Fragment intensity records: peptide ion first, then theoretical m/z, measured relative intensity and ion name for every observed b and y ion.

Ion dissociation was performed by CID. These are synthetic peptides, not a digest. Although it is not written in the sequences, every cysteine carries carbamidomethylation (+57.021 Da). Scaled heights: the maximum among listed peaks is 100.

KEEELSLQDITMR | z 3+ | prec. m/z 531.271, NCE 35
```
175.1190[39] (y1)
258.1448[3] (b2)
260.6492[3] (y4(2+))
306.1594[13] (y2)
318.1627[8] (y5(2+))
358.6767[26] (b6(2+))
382.1920[32] (y6(2+))
387.1874[13] (b3)
407.2071[61] (y3)
415.2187[24] (b7(2+))
438.7340[26] (y7(2+))
479.2480[58] (b8(2+))
482.2500[26] (y8(2+))
516.2300[47] (b4)
520.2912[100] (y4)
536.7615[5] (b9(2+))
538.7921[5] (y9(2+))
593.3035[50] (b10(2+))
603.3134[16] (y10(2+))
629.3141[26] (b5)
635.3181[74] (y5)
643.8273[74] (b11(2+))
667.8347[11] (y11(2+))
709.3476[11] (b12(2+))
716.3461[29] (b6)
732.3560[47] (y12(2+))
763.3767[32] (y6)
829.4302[26] (b7)
963.4928[5] (y8)
1072.5157[5] (b9)
```

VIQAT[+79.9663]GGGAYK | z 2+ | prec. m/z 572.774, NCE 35
```
213.1598[26] (b2)
276.6425[1] (y6(2+))
310.1761[7] (y2)
341.2183[25] (b3)
367.1495[1] (y7(2+))
381.2133[5] (y3)
412.2554[9] (b4)
438.2347[7] (y4)
466.6973[100] (y9(2+))
495.2562[20] (y5)
523.2393[25] (y10(2+))
552.2776[30] (y6)
650.2909[2] (b6)
707.3124[5] (b7)
733.2916[15] (y7)
764.3339[1] (b8)
804.3287[56] (y8)
835.3710[4] (b9)
932.3873[25] (y9)
998.4343[10] (b10)
1045.4714[2] (y10)
```

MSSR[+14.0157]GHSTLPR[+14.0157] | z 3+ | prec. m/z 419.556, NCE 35
```
143.5973[2] (y2(2+))
189.1346[7] (y1)
219.0798[4] (b2)
250.6632[2] (y4(2+))
267.1287[2] (b5(2+))
286.1874[14] (y2)
294.1792[2] (y5(2+))
335.6581[50] (b6(2+))
362.7086[6] (y6(2+))
379.1741[32] (b7(2+))
391.2194[7] (y7(2+))
399.2714[22] (y3)
429.6980[4] (b8(2+))
476.2286[5] (b4)
486.2400[5] (b9(2+))
500.3191[19] (y4)
519.7938[38] (y9(2+))
533.2501[2] (b5)
534.7664[2] (b10(2+))
563.3098[100] (y10(2+))
587.3511[28] (y5)
670.3090[9] (b6)
```

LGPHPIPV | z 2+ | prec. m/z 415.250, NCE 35
```
171.1128[1] (b2)
215.1390[87] (y2)
328.2231[1] (y3)
330.1974[3] (y6(2+))
356.7107[46] (b7(2+))
405.2245[21] (b4)
425.2758[6] (y4)
502.2773[2] (b5)
615.3613[100] (b6)
659.3875[3] (y6)
712.4141[1] (b7)
716.4090[1] (y7)
```

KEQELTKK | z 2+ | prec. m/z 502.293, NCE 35
```
147.1128[6] (y1)
258.1448[11] (b2)
275.2078[4] (y2)
314.6687[9] (b5(2+))
365.1925[6] (b6(2+))
376.2554[15] (y3)
386.2034[6] (b3)
429.2400[23] (b7(2+))
438.2453[36] (y7(2+))
489.3395[21] (y4)
515.2460[4] (b4)
618.3821[9] (y5)
628.3301[13] (b5)
729.3777[28] (b6)
746.4407[28] (y6)
857.4727[100] (b7)
875.4833[83] (y7)
```

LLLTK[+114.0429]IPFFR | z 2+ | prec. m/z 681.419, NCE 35
```
227.1754[8] (b2)
322.1874[5] (y2)
340.2595[7] (b3)
342.2262[2] (b5(2+))
398.7682[3] (b6(2+))
441.3072[7] (b4)
447.2946[2] (b7(2+))
461.2689[4] (y6(2+))
469.2558[4] (y3)
511.7927[15] (y7(2+))
520.8288[1] (b8(2+))
566.3085[100] (y4)
568.3348[82] (y8(2+))
594.3630[6] (b9(2+))
624.8768[38] (y9(2+))
796.5291[53] (b6)
893.5818[2] (b7)
921.5305[13] (y6)
1022.5782[12] (y7)
1040.6503[2] (b8)
1135.6622[9] (y8)
1187.7188[9] (b9)
```

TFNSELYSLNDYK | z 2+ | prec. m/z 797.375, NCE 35
```
249.1234[5] (b2)
310.1761[11] (y2)
363.1663[3] (b3)
425.2031[8] (y3)
450.1983[3] (b4)
539.2460[33] (y4)
579.2409[10] (b5)
652.3301[19] (y5)
673.3171[10] (y11(2+))
692.3250[18] (b6)
739.3621[100] (y6)
746.8514[3] (y12(2+))
855.3883[17] (b7)
902.4254[98] (y7)
942.4203[5] (b8)
1015.5095[67] (y8)
1055.5044[8] (b9)
1144.5521[19] (y9)
1169.5474[5] (b10)
1231.5841[20] (y10)
1284.5742[9] (b11)
1345.6271[32] (y11)
1447.6376[5] (b12)
```

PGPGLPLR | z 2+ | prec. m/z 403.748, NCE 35
```
155.0815[8] (b2)
175.1190[1] (y1)
309.1557[2] (b4)
326.7107[100] (y6(2+))
355.2214[5] (y7(2+))
385.2558[22] (y3)
422.2398[9] (b5)
498.3398[4] (y4)
555.3613[8] (y5)
652.4141[22] (y6)
709.4355[17] (y7)
```

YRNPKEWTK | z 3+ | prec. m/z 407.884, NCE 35
```
147.1128[20] (y1)
217.6110[1] (b3(2+))
248.1605[11] (y2)
266.1373[1] (b4(2+))
282.1448[3] (y4(2+))
320.1717[23] (b2)
330.1848[18] (b5(2+))
394.7187[87] (y6(2+))
434.2146[100] (b3)
451.7402[9] (y7(2+))
487.7458[21] (b7(2+))
529.7907[24] (y8(2+))
531.2674[13] (b4)
538.2696[53] (b8(2+))
563.2824[61] (y4)
659.3624[18] (b5)
691.3774[4] (y5)
788.4050[10] (b6)
```

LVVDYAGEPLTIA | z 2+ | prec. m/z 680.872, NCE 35
```
203.1390[4] (y2)
304.1867[4] (y3)
427.2551[4] (b4)
514.3235[96] (y5)
590.3184[21] (b5)
643.3661[7] (y6)
661.3555[29] (b6)
700.3876[18] (y7)
718.3770[4] (b7)
771.4247[21] (y8)
847.4196[100] (b8)
934.4880[4] (y9)
1049.5150[7] (y10)
1057.5564[21] (b10)
1158.6041[54] (b11)
```

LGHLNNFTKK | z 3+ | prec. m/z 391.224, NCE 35
```
147.1128[5] (y1)
171.1128[4] (b2)
188.6314[2] (y3(2+))
262.1656[8] (y4(2+))
268.1530[3] (b5(2+))
275.2078[6] (y2)
308.1717[15] (b3)
319.1870[6] (y5(2+))
325.1745[7] (b6(2+))
376.2554[87] (y3)
398.7086[2] (b7(2+))
421.2558[3] (b4)
432.7505[27] (y7(2+))
449.2325[2] (b8(2+))
501.2800[50] (y8(2+))
513.2800[4] (b9(2+))
523.3239[14] (y4)
529.7907[100] (y9(2+))
535.2987[9] (b5)
637.3668[3] (y5)
649.3416[9] (b6)
751.4097[1] (y6)
864.4938[2] (y7)
897.4577[2] (b8)
```

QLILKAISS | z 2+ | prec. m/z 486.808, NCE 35
```
193.0819[67] (y2)
242.1499[33] (b2)
355.2340[33] (b3)
366.2367[33] (y7(2+))
434.2867[17] (b8(2+))
468.3181[33] (b4)
505.2980[100] (y5)
618.3821[83] (y6)
731.4662[83] (y7)
780.5342[33] (b7)
```

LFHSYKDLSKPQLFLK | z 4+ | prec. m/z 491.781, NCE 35
```
147.1128[1] (y1)
243.1290[3] (b4(2+))
260.1969[1] (y2)
261.1598[4] (b2)
358.5621[1] (y9(3+))
364.5222[1] (b9(3+))
373.2340[5] (y6(2+))
388.7081[8] (b6(2+))
398.2187[5] (b3)
407.2653[3] (y3)
437.2815[4] (y7(2+))
439.6027[3] (y11(3+))
446.2216[5] (b7(2+))
480.7975[17] (y8(2+))
482.2576[2] (b12(3+))
485.2507[12] (b4)
520.3494[3] (y4)
522.9678[10] (y13(3+))
537.3395[10] (y9(2+))
546.2797[2] (b9(2+))
568.9751[100] (b14(3+))
594.8530[22] (y10(2+))
606.6698[7] (b15(3+))
610.3271[3] (b10(2+))
617.6769[91] (y15(3+))
648.3140[3] (b5)
658.9005[2] (y11(2+))
722.8828[1] (b12(2+))
740.4321[2] (y12(2+))
745.4607[6] (y6)
776.4090[2] (b6)
779.4248[4] (b13(2+))
783.9481[5] (y13(2+))
852.9590[5] (b14(2+))
```

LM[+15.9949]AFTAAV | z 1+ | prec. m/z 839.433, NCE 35
```
261.1267[1] (b2)
332.1638[8] (b3)
361.2082[1] (y4)
479.2323[13] (b4)
508.2766[4] (y5)
579.3137[10] (y6)
580.2800[13] (b5)
651.3171[81] (b6)
722.3542[100] (b7)
```